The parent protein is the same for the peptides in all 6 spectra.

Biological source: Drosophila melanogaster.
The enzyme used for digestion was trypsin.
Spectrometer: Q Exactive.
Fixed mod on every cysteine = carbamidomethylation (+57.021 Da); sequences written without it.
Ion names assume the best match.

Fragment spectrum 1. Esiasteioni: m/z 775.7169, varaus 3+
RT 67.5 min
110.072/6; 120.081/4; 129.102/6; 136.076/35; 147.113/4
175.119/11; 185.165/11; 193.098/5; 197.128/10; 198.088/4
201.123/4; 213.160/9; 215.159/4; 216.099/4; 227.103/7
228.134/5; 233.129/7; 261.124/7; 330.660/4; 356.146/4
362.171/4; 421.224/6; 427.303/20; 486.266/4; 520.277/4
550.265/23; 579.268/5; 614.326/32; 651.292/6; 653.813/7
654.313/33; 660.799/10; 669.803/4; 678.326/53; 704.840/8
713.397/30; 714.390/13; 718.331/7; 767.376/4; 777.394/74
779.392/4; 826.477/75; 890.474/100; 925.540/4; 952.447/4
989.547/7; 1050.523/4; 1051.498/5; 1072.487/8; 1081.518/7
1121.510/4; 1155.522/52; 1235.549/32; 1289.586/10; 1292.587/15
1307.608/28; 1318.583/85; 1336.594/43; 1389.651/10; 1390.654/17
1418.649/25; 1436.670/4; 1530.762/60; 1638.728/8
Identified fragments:
110.07  imm H
136.08  imm Y
175.12  y1
185.17  internal-VL-CO
198.09  internal-QS-H2O
201.12  internal-TV
213.16  internal-VL
216.10  internal-QS
228.13  internal-VQ
233.13  a2
261.12  b2
330.66  y5-H2O^2
362.17  b3
421.22  y3
486.27  y8-H2O^2
550.27  y4
614.33  y5-CH4SO
678.33  y5
713.40  y6-CH4SO
718.33  b12^2
767.38  y13-NH3^2
777.39  y6
826.48  y7-CH4SO
890.47  y7
989.55  y8
1121.51  b9
1235.55  b10
1318.58  b11-H2O
1336.59  b11
1418.65  b12-NH3
Candidate sequences:
1. YPTLYHQSMNTVLVQEM(ox)VR - near certain, 99%

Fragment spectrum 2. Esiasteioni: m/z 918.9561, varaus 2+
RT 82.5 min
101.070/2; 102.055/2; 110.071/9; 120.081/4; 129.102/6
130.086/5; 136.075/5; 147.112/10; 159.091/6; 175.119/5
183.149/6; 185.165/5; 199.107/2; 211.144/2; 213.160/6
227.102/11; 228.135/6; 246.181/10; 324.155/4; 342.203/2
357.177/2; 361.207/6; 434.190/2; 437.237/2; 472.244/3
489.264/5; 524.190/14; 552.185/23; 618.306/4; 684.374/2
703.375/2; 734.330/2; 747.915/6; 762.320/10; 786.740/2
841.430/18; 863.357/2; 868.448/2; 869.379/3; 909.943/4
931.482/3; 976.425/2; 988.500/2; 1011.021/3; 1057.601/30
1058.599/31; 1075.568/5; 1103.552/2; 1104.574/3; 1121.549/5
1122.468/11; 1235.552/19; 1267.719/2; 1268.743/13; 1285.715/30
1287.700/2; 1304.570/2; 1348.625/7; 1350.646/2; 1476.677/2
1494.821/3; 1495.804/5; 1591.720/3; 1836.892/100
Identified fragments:
101.07  imm Q
110.07  imm H
129.10  y1-H2O
130.09  y1-NH3
147.11  y1
246.18  y2
357.18  internal-IQD
361.21  y3
489.26  y4
524.19  a5
552.19  b5
684.37  internal-PITMQL
703.38  y12-NH3^2
734.33  a7
762.32  b7
909.94  prec-H2O^2
1075.57  y9
1122.47  b10
1235.55  b11
1285.72  y11
1348.63  b12
1591.72  b14
1836.89  prec
Candidate sequences:
1. (pyro)-QMGDHPITMQLIQDVK - near certain, 99%

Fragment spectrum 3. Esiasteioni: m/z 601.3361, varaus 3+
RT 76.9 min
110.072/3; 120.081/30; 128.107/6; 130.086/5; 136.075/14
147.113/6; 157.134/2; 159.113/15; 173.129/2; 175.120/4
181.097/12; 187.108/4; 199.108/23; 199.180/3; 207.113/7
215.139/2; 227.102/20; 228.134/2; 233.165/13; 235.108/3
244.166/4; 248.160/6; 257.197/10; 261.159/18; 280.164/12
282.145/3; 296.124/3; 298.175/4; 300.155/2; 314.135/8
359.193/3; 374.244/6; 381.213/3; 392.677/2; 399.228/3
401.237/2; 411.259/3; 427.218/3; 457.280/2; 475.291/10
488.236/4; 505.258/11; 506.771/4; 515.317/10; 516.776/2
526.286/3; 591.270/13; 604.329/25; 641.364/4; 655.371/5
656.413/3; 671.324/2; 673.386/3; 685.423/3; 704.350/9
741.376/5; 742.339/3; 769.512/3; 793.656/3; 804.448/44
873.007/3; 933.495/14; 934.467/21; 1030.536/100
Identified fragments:
120.08  imm F
130.09  y1-NH3
147.11  y1
181.10  internal-TP-H2O
199.11  internal-TP
215.14  internal-LT
227.10  internal-PE
228.13  internal-VQ
233.17  a2
248.16  y2
261.16  b2
280.16  internal-PTV-H2O
282.15  internal-TPT-H2O
296.12  internal-PES-H2O
298.18  internal-PTV
300.16  internal-TPT
314.14  internal-PES
359.19  y3-H2O
374.24  b3
427.22  internal-TVPE
457.28  b4-H2O
475.29  b4
488.24  y4-NH3
505.26  y4
506.77  y9-H2O^2
526.29  internal-PESIV
604.33  y5
655.37  b6-H2O
673.39  b6
804.45  y7
933.50  y8
1030.54  y9
Candidate sequences:
1. IFLTPTVPESIVQETK - near certain, 99%

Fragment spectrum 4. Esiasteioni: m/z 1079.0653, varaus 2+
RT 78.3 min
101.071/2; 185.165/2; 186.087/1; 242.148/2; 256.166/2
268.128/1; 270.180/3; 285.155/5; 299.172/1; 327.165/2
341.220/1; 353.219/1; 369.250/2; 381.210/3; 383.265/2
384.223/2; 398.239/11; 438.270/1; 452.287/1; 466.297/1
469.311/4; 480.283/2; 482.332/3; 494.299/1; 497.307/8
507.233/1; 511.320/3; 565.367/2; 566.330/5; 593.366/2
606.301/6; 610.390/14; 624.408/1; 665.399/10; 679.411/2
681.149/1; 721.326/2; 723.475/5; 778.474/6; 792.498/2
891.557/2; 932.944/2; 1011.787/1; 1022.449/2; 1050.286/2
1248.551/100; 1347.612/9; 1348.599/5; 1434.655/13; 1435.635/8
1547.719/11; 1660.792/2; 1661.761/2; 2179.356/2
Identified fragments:
101.07  imm Q
185.17  a2
186.09  internal-QG
242.15  internal-IQ
270.18  internal-GVL
285.16  internal-QGV
299.17  internal-IQG
341.22  b3
381.21  b4-NH3
383.27  internal-GVLL
398.24  b4
469.31  a5
480.28  b5-NH3
497.31  b5
507.23  y4
593.37  b6-NH3
606.30  y5
610.39  b6
721.33  y6
723.48  b7
792.50  b8-H2O
891.56  b9-H2O
1022.45  y9
1248.55  y11
1347.61  y12
1434.66  y13
1547.72  y14
Candidate sequences:
1. VIQGVLLSVPEATEDVNSMR - near certain, 99%

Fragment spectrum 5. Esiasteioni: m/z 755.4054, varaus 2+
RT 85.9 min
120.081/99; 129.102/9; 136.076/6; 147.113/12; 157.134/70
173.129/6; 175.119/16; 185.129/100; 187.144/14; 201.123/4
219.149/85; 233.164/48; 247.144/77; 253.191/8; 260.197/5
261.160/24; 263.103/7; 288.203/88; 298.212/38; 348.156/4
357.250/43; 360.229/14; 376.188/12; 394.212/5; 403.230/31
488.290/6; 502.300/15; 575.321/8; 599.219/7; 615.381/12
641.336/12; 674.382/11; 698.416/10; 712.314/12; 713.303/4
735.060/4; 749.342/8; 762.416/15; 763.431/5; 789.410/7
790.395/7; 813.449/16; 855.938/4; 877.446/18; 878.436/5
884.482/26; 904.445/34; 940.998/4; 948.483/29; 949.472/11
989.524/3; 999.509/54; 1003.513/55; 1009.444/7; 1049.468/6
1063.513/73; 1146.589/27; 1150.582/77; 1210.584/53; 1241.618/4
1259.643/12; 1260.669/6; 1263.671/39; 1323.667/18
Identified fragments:
120.08  imm F
129.10  y1-H2O
147.11  y1
219.15  a2
247.14  b2
260.20  y2
357.25  y3
360.23  b3
488.29  y4
575.32  y5
789.41  y7
904.45  y8
1003.51  y9
1150.58  y10
1263.67  y11
Candidate sequences:
1. FVIFVDDVSMPLK - near certain, 99%
Probable co-eluting peptide: AILFDADM(ox)LVDLR (2+, m/z 754.40): y1 175.12, b2 185.13, y2 288.20, b3 298.21, y3 403.23, y4 502.30, y5 615.38, y6 762.42, y7 877.45, y8 948.48, y9 1063.51, y10 1210.58, y11 1323.67

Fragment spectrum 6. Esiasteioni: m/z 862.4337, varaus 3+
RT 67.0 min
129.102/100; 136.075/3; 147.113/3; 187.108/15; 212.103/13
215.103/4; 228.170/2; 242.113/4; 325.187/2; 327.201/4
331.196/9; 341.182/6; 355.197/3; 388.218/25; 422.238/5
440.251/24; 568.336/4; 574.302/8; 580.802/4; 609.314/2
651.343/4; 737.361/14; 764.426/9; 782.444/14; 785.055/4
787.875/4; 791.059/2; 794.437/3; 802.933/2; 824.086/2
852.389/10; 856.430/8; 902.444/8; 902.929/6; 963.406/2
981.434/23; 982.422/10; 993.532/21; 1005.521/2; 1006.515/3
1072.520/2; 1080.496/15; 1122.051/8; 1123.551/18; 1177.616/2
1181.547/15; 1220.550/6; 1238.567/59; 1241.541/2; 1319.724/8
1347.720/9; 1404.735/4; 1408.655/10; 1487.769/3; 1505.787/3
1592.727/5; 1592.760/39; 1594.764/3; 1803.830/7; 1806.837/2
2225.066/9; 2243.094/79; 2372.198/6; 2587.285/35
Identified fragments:
129.10  y1-H2O
136.08  imm Y
147.11  y1
187.11  a2
212.10  internal-PN
215.10  b2
228.17  internal-VK
242.11  internal-PSG
325.19  b3-H2O
331.20  y3
341.18  internal-KPD
355.20  internal-PSGL
388.22  y4
422.24  b4-H2O
440.25  b4
574.30  y5
580.80  b11-NH3^2
609.31  b12-NH3^2
651.34  internal-PDKVPN
737.36  y6
764.43  b7-H2O
782.44  b7
787.88  y15-H2O^2
802.93  b16^2
824.09  y23^3
852.39  y7
856.43  prec-H2O^3
902.44  y17^2
963.41  y8-H2O
981.43  y8
993.53  b9
1006.52  b19^2
1080.50  y9
1122.05  y21^2
1177.62  b11
1181.55  y10
1220.55  y11-H2O
1238.57  y11
1319.72  a13
1347.72  b13
1404.74  b14
1408.66  y13
1487.77  b15-H2O
1505.79  b15
1592.76  y15
1803.83  y17
2225.07  y21-H2O
2243.09  y21
Candidate sequences:
1. DVKPDKVPNPSGLGTVEDYWGPSK - near certain, 99%

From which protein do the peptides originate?
Dynein axonemal heavy chain 7 (Dhc36C, A0A6H2EJG3).